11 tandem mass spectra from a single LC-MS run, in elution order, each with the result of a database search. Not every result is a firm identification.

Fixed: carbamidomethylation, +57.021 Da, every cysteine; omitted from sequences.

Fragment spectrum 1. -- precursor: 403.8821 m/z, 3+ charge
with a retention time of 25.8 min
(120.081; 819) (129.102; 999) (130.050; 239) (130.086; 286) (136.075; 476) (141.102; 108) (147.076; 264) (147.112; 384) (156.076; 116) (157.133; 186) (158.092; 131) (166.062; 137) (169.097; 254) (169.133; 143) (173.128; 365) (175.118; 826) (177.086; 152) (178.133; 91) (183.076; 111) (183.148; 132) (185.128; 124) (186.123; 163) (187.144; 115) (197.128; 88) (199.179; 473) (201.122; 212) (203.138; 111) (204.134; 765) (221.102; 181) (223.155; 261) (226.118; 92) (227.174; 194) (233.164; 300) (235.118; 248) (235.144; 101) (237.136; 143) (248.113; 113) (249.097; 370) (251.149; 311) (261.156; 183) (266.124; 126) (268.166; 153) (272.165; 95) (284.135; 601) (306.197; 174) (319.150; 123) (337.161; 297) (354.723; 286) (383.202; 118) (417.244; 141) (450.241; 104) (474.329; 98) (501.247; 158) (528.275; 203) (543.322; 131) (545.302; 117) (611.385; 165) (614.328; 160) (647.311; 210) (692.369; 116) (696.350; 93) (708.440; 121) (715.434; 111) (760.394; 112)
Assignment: LAQHITYVHQ 85%
Molecular formula: C55H84N16O15
Monoisotopic mass: 1208.6302 Da
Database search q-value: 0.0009
Protein match: DNA replication licensing factor MCM7 (Mcm7, Q61881)
Labelled peaks:
* 147.08 = y1
* 284.14 = y2
* 383.20 = y3
* 647.31 = y5
* 760.39 = y6
* 185.13 = b2
* 450.24 = b4
* 130.05 = y1-17
* 266.12 = y2-18
* 157.13 = a2
* 136.08 = imm Y

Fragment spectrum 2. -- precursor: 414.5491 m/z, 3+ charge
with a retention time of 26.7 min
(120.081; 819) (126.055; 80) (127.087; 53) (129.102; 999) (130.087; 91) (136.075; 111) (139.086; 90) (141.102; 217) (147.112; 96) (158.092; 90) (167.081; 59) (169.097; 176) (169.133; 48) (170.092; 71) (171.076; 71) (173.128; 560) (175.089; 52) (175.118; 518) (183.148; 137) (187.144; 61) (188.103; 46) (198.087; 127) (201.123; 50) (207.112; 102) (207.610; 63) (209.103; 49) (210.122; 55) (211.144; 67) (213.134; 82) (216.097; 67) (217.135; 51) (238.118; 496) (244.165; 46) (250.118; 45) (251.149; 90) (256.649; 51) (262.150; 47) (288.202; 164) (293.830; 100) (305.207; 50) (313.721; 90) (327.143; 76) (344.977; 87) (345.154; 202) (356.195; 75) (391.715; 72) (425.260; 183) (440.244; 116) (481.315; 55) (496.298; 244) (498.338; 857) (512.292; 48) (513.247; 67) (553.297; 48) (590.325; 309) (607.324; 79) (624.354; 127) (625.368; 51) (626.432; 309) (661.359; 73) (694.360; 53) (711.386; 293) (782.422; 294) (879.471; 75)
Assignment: QSFPASQAHLR 99%
Molecular formula: C54H84N18O16
Monoisotopic mass: 1240.6313 Da
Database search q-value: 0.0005
Protein match: Alpha-2-macroglobulin (A2M, Q7SIH1)
Labelled peaks:
* 175.12 = y1
* 288.20 = y2
* 425.26 = y3
* 213.13 = y3(2+)
* 496.30 = y4
* 624.35 = y5
* 711.39 = y6
* 356.20 = y6(2+)
* 782.42 = y7
* 391.72 = y7(2+)
* 879.47 = y8
* 440.24 = y8(2+)
* 293.83 = y8(3+)
* 216.10 = b2
* 158.09 = y1-17
* 607.32 = y5-17
* 694.36 = y6-17
* 198.09 = b2-18
* 345.15 = b3-18
* 513.25 = b5-18
* 188.10 = a2
* 120.08 = imm F

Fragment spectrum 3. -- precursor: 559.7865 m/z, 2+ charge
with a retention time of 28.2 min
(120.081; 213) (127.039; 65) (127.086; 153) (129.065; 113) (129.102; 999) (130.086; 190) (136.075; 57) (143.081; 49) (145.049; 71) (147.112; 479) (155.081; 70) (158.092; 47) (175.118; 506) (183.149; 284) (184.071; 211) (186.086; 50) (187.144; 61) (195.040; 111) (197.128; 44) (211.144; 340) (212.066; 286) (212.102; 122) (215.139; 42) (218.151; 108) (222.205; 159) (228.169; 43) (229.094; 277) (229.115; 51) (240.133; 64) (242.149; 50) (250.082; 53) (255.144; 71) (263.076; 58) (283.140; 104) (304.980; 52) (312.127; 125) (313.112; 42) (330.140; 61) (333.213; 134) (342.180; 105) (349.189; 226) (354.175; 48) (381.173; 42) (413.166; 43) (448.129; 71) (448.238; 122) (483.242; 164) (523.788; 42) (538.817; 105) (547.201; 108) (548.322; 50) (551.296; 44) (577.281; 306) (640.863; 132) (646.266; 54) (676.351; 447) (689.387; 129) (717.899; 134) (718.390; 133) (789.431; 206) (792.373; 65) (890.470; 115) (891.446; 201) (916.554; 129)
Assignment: NNTLVEDSVK 99%
Molecular formula: C46H79N13O19
Monoisotopic mass: 1117.5615 Da
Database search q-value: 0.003
Protein match: Serine-protein kinase ATM (Atm, Q62388)
Labelled peaks:
* 147.11 = y1
* 333.21 = y3
* 448.24 = y4
* 577.28 = y5
* 676.35 = y6
* 789.43 = y7
* 890.47 = y8
* 229.09 = b2
* 330.14 = b3
* 129.10 = y1-18
* 130.09 = y1-17
* 228.17 = y2-18
* 212.07 = b2-17
* 312.13 = b3-18
* 313.11 = b3-17

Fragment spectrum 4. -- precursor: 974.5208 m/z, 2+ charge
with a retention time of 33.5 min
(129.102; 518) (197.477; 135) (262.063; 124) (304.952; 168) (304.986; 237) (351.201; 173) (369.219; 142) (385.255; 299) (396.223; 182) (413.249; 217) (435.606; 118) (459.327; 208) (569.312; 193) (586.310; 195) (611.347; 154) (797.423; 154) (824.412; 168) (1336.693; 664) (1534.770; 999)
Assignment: KGNLPTPGSQAVVGGSQPPR with an M+1 precursor 60%
Labelled peaks:
* 369.22 = y3
* 797.42 = y8
* 1336.69 = y14
* 1534.77 = y16
* 413.25 = b4
* 611.35 = b6
* 396.22 = b4-17
* 385.26 = a4

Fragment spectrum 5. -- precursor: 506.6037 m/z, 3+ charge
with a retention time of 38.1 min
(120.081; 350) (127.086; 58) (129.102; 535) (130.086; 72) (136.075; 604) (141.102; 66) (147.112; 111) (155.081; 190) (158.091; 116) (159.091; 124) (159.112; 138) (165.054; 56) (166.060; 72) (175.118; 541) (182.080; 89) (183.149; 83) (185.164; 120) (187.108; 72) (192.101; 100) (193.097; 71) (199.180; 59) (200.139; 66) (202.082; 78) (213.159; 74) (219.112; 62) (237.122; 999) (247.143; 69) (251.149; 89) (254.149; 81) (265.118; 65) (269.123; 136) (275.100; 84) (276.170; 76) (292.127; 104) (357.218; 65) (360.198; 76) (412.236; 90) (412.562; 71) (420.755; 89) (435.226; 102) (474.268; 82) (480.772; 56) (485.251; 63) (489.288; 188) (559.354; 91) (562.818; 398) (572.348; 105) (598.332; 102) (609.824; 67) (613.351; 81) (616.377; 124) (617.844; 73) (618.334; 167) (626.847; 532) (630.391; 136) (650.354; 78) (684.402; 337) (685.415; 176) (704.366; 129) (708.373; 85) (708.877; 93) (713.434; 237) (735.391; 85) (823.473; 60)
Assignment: TYQFHRPLLGER with an M+1 precursor 99%
Molecular formula: C69H105N21O18
Monoisotopic mass: 1515.7946 Da
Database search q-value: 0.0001
Protein match: PAS domain containing repressor 1 (Pasd1, J9JI72)
Labelled peaks:
* 175.12 = y1
* 474.27 = y4
* 684.40 = y6
* 420.76 = y7(2+)
* 489.29 = y8(2+)
* 562.82 = y9(2+)
* 626.85 = y10(2+)
* 708.37 = y11(2+)
* 265.12 = b2
* 158.09 = y1-17
* 823.47 = y7-17
* 480.77 = y8-17(2+)
* 617.84 = y10-18(2+)
* 618.33 = y10-17(2+)
* 237.12 = a2
* 292.13 = internal-YQ
* 120.08 = imm F
* 136.08 = imm Y
* 708.88 = y11(2+) 13C

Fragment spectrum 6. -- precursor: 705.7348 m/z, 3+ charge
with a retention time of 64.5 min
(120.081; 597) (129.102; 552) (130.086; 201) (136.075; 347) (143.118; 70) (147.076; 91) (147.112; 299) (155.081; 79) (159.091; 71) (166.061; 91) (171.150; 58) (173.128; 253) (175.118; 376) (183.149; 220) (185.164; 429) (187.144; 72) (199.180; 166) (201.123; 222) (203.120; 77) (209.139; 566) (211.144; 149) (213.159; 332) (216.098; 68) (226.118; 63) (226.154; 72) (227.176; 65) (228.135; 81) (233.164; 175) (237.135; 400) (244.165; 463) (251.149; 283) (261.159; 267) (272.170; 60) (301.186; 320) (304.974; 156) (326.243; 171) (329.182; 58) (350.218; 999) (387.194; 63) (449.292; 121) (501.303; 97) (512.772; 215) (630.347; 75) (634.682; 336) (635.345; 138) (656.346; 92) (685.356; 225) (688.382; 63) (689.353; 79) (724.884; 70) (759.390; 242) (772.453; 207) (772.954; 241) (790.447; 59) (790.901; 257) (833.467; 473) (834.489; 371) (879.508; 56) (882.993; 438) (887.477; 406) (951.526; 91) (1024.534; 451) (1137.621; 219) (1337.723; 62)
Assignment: VLHVSLQSLLHKEESLGPK with an M+1 precursor 99%
Molecular formula: C95H160N26O28
Monoisotopic mass: 2113.1895 Da
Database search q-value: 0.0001
Protein match: Exosome complex exonuclease RRP42 (Exosc7, Q9D0M0)
Labelled peaks:
* 147.11 = y1
* 244.17 = y2
* 301.19 = y3
* 501.30 = y5
* 630.35 = y6
* 759.39 = y7
* 887.48 = y8
* 1024.53 = y9
* 512.77 = y9(2+)
* 1137.62 = y10
* 1337.72 = y12
* 833.47 = y15(2+)
* 882.99 = y16(2+)
* 951.53 = y17(2+)
* 634.68 = y17(3+)
* 213.16 = b2
* 350.22 = b3
* 449.29 = b4
* 129.10 = y1-18
* 130.09 = y1-17
* 226.15 = y2-18
* 724.88 = y13-17(2+)
* 185.16 = a2
* 155.08 = internal-GP
* 173.13 = internal-SL-28
* 199.18 = internal-LL-28
* 201.12 = internal-SL
* 209.14 = internal-HV-28
* 216.10 = internal-QS
* 227.18 = internal-LL
* 237.14 = internal-HV
* 251.15 = internal-LH
* 329.18 = internal-SLQ

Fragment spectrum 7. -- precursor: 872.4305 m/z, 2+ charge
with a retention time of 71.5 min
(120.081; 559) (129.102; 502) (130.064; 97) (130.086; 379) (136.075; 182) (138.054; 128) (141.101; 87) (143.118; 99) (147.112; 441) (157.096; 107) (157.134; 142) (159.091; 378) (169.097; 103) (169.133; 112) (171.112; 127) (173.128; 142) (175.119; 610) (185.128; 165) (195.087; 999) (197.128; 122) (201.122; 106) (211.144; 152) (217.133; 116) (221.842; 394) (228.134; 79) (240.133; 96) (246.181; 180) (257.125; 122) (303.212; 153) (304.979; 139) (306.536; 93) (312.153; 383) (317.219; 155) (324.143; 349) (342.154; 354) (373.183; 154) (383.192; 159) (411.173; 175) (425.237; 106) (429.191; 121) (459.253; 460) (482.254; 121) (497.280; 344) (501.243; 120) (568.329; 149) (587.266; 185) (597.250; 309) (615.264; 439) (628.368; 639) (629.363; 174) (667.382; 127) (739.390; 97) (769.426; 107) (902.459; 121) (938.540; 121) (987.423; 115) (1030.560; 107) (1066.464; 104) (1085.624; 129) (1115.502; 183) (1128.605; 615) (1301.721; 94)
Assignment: HGFSWPFQQPVDAVK with an M+1 precursor 99%
Molecular formula: C83H115N21O21
Monoisotopic mass: 1741.8576 Da
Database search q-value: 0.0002
Protein match: Bromodomain testis-specific protein (Brdt, Q91Y44)
Labelled peaks:
* 147.11 = y1
* 246.18 = y2
* 317.22 = y3
* 628.37 = y6
* 1128.61 = y10
* 195.09 = b2
* 342.15 = b3
* 429.19 = b4
* 615.26 = b5
* 1115.50 = b9
* 129.10 = y1-18
* 130.09 = y1-17
* 739.39 = y7-17
* 324.14 = b3-18
* 411.17 = b4-18
* 597.25 = b5-18
* 143.12 = internal-AV-28
* 169.13 = internal-PV-28
* 171.11 = internal-AV
* 197.13 = internal-PV
* 257.13 = internal-QQ
* 312.15 = internal-PVD
* 383.19 = internal-PVDA
* 501.24 = internal-PFQQ
* 120.08 = imm F
* 159.09 = imm W

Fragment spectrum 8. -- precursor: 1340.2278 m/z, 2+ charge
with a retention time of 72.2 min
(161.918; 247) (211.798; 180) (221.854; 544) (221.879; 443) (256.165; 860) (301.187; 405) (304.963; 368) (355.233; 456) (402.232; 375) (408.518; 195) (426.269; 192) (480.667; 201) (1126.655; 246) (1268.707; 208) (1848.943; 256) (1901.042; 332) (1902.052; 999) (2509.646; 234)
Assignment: AALVAGMYPNLVHVDRENVILTGPK with an M+2 precursor 90%
Molecular formula: C120H197N33O34S
Monoisotopic mass: 2676.4421 Da
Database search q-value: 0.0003
Protein match: 3'-5' RNA helicase YTHDC2 (Ythdc2, B2RR83)
Labelled peaks:
* 301.19 = y3
* 402.23 = y4
* 1126.66 = y10
* 1901.04 = y17
* 256.17 = b3
* 355.23 = b4
* 426.27 = b5
* 1902.05 = y17 13C

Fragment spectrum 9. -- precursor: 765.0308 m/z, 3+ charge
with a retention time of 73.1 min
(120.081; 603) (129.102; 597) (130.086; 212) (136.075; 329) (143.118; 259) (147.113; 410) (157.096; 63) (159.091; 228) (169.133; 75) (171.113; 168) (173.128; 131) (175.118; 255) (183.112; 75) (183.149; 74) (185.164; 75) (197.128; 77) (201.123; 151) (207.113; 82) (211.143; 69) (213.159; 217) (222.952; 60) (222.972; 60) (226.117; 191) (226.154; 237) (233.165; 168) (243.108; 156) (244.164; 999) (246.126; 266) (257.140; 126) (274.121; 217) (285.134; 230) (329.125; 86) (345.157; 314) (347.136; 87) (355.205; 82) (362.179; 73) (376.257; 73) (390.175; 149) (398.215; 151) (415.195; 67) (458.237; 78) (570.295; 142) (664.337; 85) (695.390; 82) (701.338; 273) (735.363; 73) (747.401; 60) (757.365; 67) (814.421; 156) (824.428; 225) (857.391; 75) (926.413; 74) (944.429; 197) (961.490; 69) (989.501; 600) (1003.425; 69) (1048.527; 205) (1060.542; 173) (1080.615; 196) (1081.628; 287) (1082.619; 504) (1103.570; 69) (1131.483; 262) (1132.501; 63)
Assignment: HFIGNTSMDAGLSFIMTNHAK with an M+1 precursor 99%
Molecular formula: C100H154N28O30S2
Monoisotopic mass: 2291.0827 Da
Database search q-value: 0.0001
Protein match: tRNA (guanine(10)-N(2))-methyltransferase TRMT11 (Trmt11, Q9CWH5)
Labelled peaks:
* 147.11 = y1
* 355.21 = y3
* 570.30 = y5
* 701.34 = y6
* 814.42 = y7
* 961.49 = y8
* 1048.53 = y9
* 285.13 = b2
* 398.22 = b3
* 757.37 = b7
* 1003.43 = b9
* 1131.48 = b11
* 129.10 = y1-18
* 130.09 = y1-17
* 201.12 = y2-17
* 257.14 = a2
* 329.13 = internal-MTN-18
* 347.14 = internal-MTN
* 120.08 = imm F

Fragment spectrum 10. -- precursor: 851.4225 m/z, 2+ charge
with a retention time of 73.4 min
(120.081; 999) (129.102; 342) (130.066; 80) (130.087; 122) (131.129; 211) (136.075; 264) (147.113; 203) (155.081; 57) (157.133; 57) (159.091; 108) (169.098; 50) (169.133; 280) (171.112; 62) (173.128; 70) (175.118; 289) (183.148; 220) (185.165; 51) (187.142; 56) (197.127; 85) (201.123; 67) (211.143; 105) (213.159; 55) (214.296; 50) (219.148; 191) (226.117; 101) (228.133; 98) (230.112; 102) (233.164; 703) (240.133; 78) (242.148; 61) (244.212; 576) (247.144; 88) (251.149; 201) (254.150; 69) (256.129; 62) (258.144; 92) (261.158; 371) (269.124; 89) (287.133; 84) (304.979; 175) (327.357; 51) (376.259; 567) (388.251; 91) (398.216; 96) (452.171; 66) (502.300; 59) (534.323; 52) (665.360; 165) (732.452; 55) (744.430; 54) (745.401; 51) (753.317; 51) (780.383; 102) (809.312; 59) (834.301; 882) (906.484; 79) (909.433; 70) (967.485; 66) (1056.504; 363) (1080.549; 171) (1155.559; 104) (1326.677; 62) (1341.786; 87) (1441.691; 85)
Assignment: FIGTQVFEDYNLQK 99%
Molecular formula: C79H116N18O24
Monoisotopic mass: 1700.8410 Da
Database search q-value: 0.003
Protein match: Methionine synthase (Mtr, A6H5Y3)
Labelled peaks:
* 147.11 = y1
* 388.25 = y3
* 502.30 = y4
* 665.36 = y5
* 780.38 = y6
* 909.43 = y7
* 1056.50 = y8
* 1155.56 = y9
* 1441.69 = y12
* 261.16 = b2
* 129.10 = y1-18
* 130.09 = y1-17
* 258.14 = y2-17
* 233.16 = a2
* 269.12 = internal-GTQ-18
* 287.13 = internal-GTQ
* 120.08 = imm F
* 136.08 = imm Y

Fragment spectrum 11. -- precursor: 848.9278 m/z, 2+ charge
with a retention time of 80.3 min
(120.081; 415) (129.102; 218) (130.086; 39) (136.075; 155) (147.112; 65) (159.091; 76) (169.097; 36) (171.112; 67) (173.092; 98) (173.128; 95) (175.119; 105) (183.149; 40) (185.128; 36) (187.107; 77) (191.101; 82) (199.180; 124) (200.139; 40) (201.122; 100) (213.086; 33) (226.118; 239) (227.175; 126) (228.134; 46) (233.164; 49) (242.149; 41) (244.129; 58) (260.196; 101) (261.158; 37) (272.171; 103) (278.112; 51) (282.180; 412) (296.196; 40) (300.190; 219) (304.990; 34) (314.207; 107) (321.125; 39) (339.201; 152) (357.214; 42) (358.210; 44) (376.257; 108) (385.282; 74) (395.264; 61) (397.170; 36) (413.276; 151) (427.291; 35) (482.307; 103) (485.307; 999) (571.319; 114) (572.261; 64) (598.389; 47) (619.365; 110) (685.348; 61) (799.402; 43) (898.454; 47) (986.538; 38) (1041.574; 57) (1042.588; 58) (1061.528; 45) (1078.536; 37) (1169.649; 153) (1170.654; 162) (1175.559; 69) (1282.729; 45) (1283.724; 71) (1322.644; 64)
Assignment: AKDINQEVYNFLATA 80%
Labelled peaks:
* 191.10 = y2
* 200.14 = b2
* 799.40 = b7
* 898.45 = b8
* 1061.53 = b9
* 1175.56 = b10
* 1322.64 = b11
* 173.09 = y2-18
* 244.13 = y3-18
* 357.21 = y4-18
* 120.08 = imm F
* 136.08 = imm Y

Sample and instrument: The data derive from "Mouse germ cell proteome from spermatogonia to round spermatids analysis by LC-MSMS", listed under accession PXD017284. Source organism: Mus musculus. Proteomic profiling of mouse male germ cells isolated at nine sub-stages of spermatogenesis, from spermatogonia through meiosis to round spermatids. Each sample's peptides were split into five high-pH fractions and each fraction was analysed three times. The sample: material: male germ cells; fraction: fraction 5. Cleavage enzyme: trypsin. These are HCD spectra acquired on Q Exactive HF.